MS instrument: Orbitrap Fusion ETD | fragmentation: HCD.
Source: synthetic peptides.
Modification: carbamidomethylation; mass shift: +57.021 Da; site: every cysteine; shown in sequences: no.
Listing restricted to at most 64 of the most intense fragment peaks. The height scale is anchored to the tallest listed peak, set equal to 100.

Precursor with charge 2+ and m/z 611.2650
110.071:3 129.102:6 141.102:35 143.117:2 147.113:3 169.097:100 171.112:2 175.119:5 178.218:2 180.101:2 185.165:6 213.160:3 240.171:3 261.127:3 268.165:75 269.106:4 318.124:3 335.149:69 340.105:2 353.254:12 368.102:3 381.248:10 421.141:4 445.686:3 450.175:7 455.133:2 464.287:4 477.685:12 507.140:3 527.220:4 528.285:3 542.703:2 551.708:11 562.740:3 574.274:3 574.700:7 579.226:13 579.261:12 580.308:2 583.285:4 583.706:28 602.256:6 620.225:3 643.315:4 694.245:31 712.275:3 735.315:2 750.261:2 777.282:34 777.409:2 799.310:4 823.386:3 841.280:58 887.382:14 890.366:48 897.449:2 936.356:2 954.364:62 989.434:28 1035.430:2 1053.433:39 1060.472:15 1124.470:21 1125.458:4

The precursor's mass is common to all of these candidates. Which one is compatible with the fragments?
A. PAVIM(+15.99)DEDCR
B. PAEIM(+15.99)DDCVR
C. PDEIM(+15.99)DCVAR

Best fit: A
In terms of matched b and y ions, the counts are 18 for A, 6 for B and 4 for C.

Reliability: 99%
Ion assignments: y1 at 175.119 | y2 at 335.149 | y3 at 450.175 | y5 at 694.245 | y6 at 841.280 | y6++ at 421.141 | y7 at 954.364 | y7++ at 477.685 | y8 at 1053.433 | y8++ at 527.220 | y9 at 1124.470 | y9++ at 562.740 | b2 at 169.097 | b3 at 268.165 | b4 at 381.248 | b5 at 528.285 | b6 at 643.315 | b8 at 887.382 | y2-NH3 at 318.124 | y6-CH4SO at 777.282 | y7-CH4SO at 890.366 | y7-H2O at 936.356 | y7-CH4SO++ at 445.686 | y8-CH4SO at 989.434 | y8-H2O at 1035.430 | y9-CH4SO at 1060.472 | b5-CH4SO at 464.287 | b8-CH4SO at 823.386 | a2 at 141.102 | a3 at 240.171 | a4 at 353.254 | precursor-CH4SO++ at 579.261 | precursor-H2O++ at 602.256 | internal AV-CO at 143.117 | internal AV at 171.112 | internal VI-CO at 185.165 | internal VI at 213.160 | internal IM(+15.99) at 261.127 | internal M(+15.99)DED at 507.140 | y9 M+1 at 1125.458